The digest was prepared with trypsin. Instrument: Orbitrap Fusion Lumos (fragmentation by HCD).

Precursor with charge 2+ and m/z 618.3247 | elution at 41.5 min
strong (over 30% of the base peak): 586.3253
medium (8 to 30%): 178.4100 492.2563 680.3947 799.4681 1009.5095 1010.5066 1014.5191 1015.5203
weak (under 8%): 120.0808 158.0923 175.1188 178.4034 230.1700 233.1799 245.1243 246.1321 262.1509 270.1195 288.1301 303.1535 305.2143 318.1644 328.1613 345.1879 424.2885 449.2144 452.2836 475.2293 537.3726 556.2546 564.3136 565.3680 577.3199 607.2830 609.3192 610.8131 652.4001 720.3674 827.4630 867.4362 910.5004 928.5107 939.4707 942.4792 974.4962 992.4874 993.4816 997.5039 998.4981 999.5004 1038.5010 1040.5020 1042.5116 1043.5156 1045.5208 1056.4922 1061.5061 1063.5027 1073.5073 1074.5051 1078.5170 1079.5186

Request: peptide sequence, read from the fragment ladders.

The 2+ precursor ion, m/z 618.3247, has neutral mass 1234.635 Da.

y series, read from the C-terminus, starting from water plus a proton (19.018):
y1 175.1188: +156.1010 = R
y2 262.1509: +87.0321 = S
y4 556.2546: +294.1037 = a gap that fits F + M(+15.99), or M + Y (order open)
Mass difference, last y ion to MH+: 679.39 = a stretch of undetermined residues

b ions, from the N-terminus, starting at a proton (1.007):
b1 452.2836: +451.2763 = F with the terminal +304.21
b2 565.3680: +113.0844 = L/I
b3 680.3947: +115.0267 = D
b4 827.4630: +147.0683 = F
b5 974.4962: +147.0332 = M(+15.99)
The last b ion falls 243.14 short of MH+ minus water, which corresponds to a gap that fits R + S (order open)

The matching sequence is [TMTpro]-FIDFM[Oxidation]SR, which has a calculated mass of 1234.634 Da. The ladders do not distinguish L from I.

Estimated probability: 0.99
Peaks accounted for: imm(F) (120.0808) | y1-NH3 (158.0923) | y1 (175.1188) | y2-NH3 (245.1243) | y2 (262.1509) | y4-NH3++ (270.1195) | intact tag (305.2143) | y3-CH4SO (345.1879) | a1 (424.2885) | b1 (452.2836) | y4-CH4SO (492.2563) | a2 (537.3726) | y4 (556.2546) | b2 (565.3680) | p-CH4SO++ (586.3253) | y5-CH4SO (607.2830) | p-H2O++ (609.3192) | a3 (652.4001) | b3 (680.3947) | y6-CH4SO (720.3674) | a4 (799.4681) | b4 (827.4630) | b5-CH4SO (910.5004) | b5 (974.4962) | b6-H2O (1043.5156)